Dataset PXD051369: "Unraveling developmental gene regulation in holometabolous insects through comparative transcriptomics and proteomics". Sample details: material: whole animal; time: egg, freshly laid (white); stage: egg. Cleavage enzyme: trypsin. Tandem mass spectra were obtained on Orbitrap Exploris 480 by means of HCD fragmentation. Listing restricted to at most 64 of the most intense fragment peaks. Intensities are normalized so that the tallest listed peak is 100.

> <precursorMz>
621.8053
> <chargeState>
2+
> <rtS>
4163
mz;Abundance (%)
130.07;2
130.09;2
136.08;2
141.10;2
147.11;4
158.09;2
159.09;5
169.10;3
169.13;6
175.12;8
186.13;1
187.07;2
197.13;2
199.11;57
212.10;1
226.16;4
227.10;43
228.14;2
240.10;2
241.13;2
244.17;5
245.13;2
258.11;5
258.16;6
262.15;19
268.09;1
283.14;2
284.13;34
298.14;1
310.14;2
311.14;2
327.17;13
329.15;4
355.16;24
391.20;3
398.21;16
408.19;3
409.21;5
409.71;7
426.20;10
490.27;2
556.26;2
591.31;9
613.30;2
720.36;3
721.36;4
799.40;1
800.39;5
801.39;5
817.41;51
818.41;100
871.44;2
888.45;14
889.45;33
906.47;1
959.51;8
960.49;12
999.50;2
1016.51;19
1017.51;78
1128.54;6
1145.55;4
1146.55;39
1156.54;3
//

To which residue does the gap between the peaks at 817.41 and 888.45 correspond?
The match is alanine (A): gap 71.04, residue mass 71.04.

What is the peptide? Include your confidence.
PEGAAPETVESR
Estimated probability: 0.99

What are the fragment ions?
m/z 141.10: AP-CO internal
m/z 158.09: y(1)-NH3+
m/z 169.10: AP internal
m/z 175.12: y(1)+
m/z 187.07: EG internal
m/z 199.11: a(2)+
m/z 227.10: b(2)+
m/z 240.10: EGA-H2O internal
m/z 245.13: y(2)-NH3+
m/z 258.11: EGA internal
m/z 262.15: y(2)+
m/z 284.13: b(3)+
m/z 298.14: APE internal
m/z 327.17: a(4)+
m/z 329.15: EGAA internal
m/z 355.16: b(4)+
m/z 391.20: y(3)+
m/z 398.21: a(5)+
m/z 408.19: b(5)-H2O+
m/z 409.21: y(7)++
m/z 426.20: b(5)+
m/z 490.27: y(4)+
m/z 556.26: PETVE internal
m/z 591.31: y(5)+
m/z 720.36: y(6)+
m/z 799.40: y(7)-H2O+
m/z 817.41: y(7)+
m/z 888.45: y(8)+
m/z 1016.51: y(10)+
m/z 1145.55: y(11)+